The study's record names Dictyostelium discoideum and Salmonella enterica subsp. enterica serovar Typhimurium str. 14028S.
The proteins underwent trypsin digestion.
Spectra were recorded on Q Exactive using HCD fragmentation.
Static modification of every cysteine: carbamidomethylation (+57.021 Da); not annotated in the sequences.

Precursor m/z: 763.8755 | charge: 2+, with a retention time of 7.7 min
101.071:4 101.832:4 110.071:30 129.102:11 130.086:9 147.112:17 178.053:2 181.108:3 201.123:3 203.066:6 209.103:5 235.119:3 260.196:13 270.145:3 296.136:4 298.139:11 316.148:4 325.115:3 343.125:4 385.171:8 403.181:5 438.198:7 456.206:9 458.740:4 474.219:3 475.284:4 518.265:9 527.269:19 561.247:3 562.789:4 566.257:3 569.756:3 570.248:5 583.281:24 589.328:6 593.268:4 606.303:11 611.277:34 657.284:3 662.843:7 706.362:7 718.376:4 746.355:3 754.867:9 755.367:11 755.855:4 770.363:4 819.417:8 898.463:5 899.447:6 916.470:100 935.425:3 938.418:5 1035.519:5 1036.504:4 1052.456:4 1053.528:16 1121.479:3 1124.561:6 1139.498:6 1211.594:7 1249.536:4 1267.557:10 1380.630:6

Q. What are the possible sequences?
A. DSLSAHPTENSQLK
Conf.: 0.99

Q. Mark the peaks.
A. 916.470 y8, 611.277 b6, 110.071 imm(H), 583.281 a6, 527.269 y9++, 147.112 y1, 1053.528 y9, 260.196 y2, 129.102 y1-H2O, 606.303 y11++, 755.367 precursor-NH3++, 298.139 b3-H2O, 1267.557 b12, 456.206 b5-H2O, 518.265 y9-H2O++, 130.086 y1-NH3, 754.867 precursor-H2O++, 385.171 b4-H2O, 819.417 y7, 1211.594 y11, 706.362 y13++, 662.843 y12++, 1124.561 y10, 1380.630 b13, 899.447 y8-NH3, 1139.498 b11, 203.066 b2, 589.328 y5, 898.463 y8-H2O, 403.181 b4, 1035.519 y9-H2O, 938.418 b9, 570.248 b11++, 209.103 int(AH), 562.789 y10++, 1249.536 b12-H2O, 1052.456 b10, 296.136 int(SAH), 316.148 b3, 593.268 b6-H2O, 101.071 imm(Q), 718.376 y6, 1036.504 y9-NH3, 475.284 y4, 458.740 y8++, 235.119 int(HP), 561.247 b11-H2O++, 181.108 int(AH-CO), 657.284 int(PTENSQ), 474.219 b5, 1121.479 b11-H2O, 201.123 int(SL)

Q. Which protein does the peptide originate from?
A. Eukaryotic translation initiation factor 3 subunit M (eif3m, Q54KZ8, Dictyostelium discoideum), residues 101 to 114.

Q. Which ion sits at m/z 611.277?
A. The m/z 611.277 peak is b6, meaning the first 6 residues (DSLSAH), charge 1+.

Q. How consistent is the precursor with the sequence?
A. Expected m/z 763.8759; deviation -0.5 ppm.